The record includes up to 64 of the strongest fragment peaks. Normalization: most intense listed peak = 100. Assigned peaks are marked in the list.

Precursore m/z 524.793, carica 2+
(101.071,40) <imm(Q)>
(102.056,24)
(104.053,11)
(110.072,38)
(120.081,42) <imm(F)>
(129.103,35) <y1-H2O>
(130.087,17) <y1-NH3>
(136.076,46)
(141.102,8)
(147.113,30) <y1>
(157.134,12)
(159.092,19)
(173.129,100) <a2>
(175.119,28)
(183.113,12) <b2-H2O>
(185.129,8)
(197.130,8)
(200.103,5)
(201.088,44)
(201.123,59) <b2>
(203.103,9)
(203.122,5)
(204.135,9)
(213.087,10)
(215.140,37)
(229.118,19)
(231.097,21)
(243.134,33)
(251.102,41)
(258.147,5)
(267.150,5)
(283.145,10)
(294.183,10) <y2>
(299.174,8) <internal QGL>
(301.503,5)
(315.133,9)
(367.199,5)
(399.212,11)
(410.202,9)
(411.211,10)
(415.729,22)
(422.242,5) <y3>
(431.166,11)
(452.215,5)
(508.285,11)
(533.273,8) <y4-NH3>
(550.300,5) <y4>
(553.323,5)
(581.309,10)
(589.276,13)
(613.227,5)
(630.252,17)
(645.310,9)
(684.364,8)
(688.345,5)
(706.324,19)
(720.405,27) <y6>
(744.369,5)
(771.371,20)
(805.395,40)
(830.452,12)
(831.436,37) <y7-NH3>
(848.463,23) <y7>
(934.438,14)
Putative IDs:
1. TVQGLQQFK (near certain)
Calculated mass: 1047.5713 Da
Matched intensity: 38%
Bond coverage: 6 of 8
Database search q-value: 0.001

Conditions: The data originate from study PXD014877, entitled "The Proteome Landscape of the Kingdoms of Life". The sample: organism: Gallus gallus; fraction: high-pH fraction 7. Proteolytic enzyme: trypsin. Instrument: Q Exactive, HCD.